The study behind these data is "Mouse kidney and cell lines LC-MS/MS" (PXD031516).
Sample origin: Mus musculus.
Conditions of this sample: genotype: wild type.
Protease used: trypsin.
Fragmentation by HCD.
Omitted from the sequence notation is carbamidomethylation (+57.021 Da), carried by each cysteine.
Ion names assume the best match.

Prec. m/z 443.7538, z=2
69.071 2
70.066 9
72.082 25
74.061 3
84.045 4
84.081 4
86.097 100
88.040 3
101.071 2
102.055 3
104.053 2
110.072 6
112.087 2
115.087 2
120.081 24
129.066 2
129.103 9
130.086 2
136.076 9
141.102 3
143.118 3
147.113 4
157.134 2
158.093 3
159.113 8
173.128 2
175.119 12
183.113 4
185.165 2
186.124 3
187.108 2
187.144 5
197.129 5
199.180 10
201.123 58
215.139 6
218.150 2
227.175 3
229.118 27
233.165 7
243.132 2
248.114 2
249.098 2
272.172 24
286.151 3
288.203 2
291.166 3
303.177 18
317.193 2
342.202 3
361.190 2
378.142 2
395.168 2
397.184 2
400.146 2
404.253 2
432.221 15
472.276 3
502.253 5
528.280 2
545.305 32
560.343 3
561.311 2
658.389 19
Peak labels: {"y1": 175.119, "y2": 303.177, "y3": 432.221, "y4": 545.305, "y5": 658.389, "b2": 229.118, "b3": 342.202, "y1-NH3": 158.093, "y2-NH3": 286.151, "y4-NH3": 528.280, "a1": 88.040, "a2": 201.123, "internal-LI-CO": 199.180, "internal-IE-CO": 215.139, "internal-LI": 227.175, "internal-IE": 243.132, "imm E-H2O": 84.045, "imm L/I": 86.097, "imm Q": 101.071, "imm E": 102.055, "imm R-NH3": 112.087}
Suggested sequence: DLIIEQR
Confidence in the match: 70%